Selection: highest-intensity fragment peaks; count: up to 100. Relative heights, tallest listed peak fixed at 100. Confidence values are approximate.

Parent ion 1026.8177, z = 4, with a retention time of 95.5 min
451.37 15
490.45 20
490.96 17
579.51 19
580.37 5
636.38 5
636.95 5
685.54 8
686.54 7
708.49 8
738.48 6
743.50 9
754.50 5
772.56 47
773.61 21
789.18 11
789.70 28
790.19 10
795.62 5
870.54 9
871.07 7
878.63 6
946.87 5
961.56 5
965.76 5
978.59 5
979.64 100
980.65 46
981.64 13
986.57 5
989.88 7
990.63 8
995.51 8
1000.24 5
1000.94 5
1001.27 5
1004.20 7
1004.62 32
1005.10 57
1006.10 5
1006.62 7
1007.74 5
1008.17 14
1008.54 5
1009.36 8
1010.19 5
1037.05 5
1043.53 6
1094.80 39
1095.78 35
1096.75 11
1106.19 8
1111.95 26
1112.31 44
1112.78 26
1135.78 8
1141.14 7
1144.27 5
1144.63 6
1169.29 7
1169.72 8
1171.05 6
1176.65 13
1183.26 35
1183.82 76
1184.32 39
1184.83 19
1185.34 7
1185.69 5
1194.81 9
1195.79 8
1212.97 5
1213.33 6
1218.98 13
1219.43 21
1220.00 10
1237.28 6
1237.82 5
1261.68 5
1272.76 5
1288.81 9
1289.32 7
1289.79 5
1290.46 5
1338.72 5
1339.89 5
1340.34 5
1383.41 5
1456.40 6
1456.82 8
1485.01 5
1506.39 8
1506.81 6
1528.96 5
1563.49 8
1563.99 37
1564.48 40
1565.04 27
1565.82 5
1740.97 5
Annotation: 451.37 is y1, 579.51 is y3, 708.49 is y4, 795.62 is y5, 979.64 is y7, 490.45 is y7²⁺, 1194.81 is y10, 870.54 is y15²⁺, 1004.62 is y24³⁺, 1111.95 is y27³⁺, 685.54 is b4, 772.56 is b5, 1094.80 is b8, 1288.81 is b10, 1183.26 is b17²⁺, 1563.49 is b25²⁺, 1176.65 is y10-H2O, 580.37 is y3 13C, 773.61 is b5 13C, 980.65 is y7 13C, 1195.79 is y10 13C
Putative IDs:
- [TMTpro]-LGPISPPQPPSVSAWNK[TMTpro]PLTSFGSAPSSEGAK[TMTpro]	90%
Modified residues: a TMTpro tag on the N-terminus, a TMTpro tag on K17 and a TMTpro tag on K32
Elemental formula: C168[13C]21H298N40[15N]6O54
Calculated monoisotopic mass: 4103.2513 Da
Mass error: -2.3 ppm
Share of listed intensity explained: 35%
Backbone bonds with an ion: 11 of 31
From protein: Protein PRRC2C (PRRC2C, Q9Y520)
Residues: 2009-2040
Taxon: Homo sapiens

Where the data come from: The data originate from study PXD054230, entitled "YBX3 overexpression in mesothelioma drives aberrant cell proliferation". Taxonomy: Homo sapiens. The sample: material: cultured cells; extract: OOPS interface (RNA-bound proteins); mixed conditions: mesothelioma patient-derived cell lines 7T, 8T, 13T and healthy primary control cells. The digesting enzyme was trypsin. The instrument in this experiment was Orbitrap Fusion Lumos; ions were fragmented by CID. Expect fragment mass errors of up to 0.5 m/z.